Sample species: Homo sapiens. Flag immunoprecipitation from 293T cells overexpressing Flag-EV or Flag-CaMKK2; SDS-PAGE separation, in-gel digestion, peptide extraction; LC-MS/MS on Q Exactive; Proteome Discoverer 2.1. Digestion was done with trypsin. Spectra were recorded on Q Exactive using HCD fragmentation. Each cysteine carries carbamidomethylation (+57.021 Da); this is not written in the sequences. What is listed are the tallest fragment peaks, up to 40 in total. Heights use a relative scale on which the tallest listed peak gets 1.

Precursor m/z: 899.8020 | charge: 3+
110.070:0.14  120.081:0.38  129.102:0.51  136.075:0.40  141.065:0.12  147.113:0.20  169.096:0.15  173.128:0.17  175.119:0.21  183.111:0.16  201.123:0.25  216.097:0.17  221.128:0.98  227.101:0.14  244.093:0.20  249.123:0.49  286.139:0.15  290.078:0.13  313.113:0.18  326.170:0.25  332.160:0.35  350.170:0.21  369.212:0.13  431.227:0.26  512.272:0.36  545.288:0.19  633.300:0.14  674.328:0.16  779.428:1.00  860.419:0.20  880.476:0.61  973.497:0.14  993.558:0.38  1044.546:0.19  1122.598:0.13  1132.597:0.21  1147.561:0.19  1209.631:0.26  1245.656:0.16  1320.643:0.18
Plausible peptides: unknown
Measured neutral mass: 2696.384 Da